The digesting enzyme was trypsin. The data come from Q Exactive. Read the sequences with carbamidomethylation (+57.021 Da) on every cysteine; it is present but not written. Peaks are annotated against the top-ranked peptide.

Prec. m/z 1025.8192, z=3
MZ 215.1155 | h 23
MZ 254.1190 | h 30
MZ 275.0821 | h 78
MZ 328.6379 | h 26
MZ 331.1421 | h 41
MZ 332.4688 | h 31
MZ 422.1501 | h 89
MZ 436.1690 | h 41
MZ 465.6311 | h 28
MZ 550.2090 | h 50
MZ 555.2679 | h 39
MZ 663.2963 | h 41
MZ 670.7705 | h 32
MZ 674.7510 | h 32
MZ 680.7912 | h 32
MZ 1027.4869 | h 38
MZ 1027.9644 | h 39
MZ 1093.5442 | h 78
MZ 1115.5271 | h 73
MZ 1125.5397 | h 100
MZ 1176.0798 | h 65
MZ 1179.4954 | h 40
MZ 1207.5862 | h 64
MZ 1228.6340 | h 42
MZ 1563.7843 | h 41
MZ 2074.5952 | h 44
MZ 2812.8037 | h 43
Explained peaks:
m/z 555.2679: y4+
m/z 1027.4869: y18++
m/z 1125.5397: y20++ +PV
m/z 275.0821: b2+ +NC
m/z 422.1501: b3+ +F
m/z 550.2090: b4+ +Q
m/z 663.2963: b5+ +L
m/z 1115.5271: y9-CH4SO+
m/z 1093.5442: y20-CH4SO++
m/z 436.1690: int. CFQ
Peptide call: NCFQLYPVGGPSQFSTIYSLNM(+15.99)EHNR [90%]
Calculated monoisotopic mass: 3074.4015 Da
Bonds covered: 7 of 25
Neutral mass: 3074.436 Da
Stretches of unproven order: N1-C2, P7-V8, G9-M22, E23-R26